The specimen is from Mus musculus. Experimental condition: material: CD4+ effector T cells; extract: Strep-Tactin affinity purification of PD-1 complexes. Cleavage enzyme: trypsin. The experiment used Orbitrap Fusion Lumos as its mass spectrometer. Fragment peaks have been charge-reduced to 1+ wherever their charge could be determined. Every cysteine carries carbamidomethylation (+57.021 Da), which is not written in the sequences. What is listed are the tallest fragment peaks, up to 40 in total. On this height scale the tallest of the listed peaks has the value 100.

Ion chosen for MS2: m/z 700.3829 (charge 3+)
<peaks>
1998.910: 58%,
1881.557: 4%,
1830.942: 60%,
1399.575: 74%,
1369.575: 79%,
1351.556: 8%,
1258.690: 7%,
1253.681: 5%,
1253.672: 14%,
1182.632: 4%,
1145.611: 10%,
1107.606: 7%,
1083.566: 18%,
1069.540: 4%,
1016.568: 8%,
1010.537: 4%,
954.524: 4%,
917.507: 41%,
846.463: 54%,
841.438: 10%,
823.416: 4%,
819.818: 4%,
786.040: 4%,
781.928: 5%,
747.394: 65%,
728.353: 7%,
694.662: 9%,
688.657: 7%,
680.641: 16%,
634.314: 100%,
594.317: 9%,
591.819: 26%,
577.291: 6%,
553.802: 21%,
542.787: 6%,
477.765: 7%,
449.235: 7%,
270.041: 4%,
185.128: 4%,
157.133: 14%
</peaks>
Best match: AISAAENAILEVAVIGQSGTGK
Posterior probability: 99%
PTMs: none | Chemical formula: C90H155N25O32 | Calculated monoisotopic mass: 2098.1270 Da | Mass error: -0.1 ppm | Intensity explained: 47% | From protein: Interferon gamma inducible protein 47 (Ifi47, Q99M59) | Position in protein: 66-87 | Species: Mus musculus | Residues the ladder does not order: A1-I2, S3-A8, S18-K22
Peak assignments:
m/z 634.314: y7
m/z 747.394: y8
m/z 846.463: y9
m/z 917.507: y10
m/z 1083.566: b11
m/z 157.133: a2
m/z 1253.672: b13
m/z 1145.611: y12
m/z 841.438: b9
m/z 1016.568: y11
m/z 728.353: b8
m/z 449.235: y5
m/z 1258.690: y13
m/z 577.291: y6
m/z 1182.632: b12
m/z 954.524: b10
m/z 185.128: b2